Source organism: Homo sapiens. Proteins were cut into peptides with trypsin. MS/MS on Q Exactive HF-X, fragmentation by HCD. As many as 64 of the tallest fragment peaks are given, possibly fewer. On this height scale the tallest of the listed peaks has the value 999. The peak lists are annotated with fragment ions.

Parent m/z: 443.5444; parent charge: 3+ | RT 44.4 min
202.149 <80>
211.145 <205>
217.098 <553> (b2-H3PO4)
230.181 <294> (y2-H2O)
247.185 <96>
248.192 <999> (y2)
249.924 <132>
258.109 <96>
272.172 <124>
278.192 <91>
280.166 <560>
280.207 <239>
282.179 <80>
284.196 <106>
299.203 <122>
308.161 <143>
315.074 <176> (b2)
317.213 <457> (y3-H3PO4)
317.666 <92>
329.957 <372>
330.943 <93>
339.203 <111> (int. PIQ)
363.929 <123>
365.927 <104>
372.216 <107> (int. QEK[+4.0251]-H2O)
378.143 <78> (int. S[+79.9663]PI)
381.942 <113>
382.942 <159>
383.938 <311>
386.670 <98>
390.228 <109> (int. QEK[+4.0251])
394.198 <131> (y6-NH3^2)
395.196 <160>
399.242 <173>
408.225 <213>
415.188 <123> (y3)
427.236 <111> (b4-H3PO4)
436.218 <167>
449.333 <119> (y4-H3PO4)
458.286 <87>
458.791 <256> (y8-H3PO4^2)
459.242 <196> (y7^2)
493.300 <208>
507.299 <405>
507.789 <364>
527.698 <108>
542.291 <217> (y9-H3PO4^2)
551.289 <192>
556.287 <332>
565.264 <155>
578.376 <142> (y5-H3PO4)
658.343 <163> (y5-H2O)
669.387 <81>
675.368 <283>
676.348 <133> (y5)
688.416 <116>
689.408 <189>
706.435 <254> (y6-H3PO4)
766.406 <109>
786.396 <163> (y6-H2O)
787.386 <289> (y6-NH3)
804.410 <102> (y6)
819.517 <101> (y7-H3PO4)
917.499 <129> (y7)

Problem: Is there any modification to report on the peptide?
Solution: Yes, it carries phosphorylation on S2, a SILAC label on K7, phosphorylation on S8 and a SILAC label on K10.

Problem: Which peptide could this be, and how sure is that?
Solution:
* FS[+79.9663]PIQEK[+4.0251]S[+79.9663]PK[+4.0251] (99%)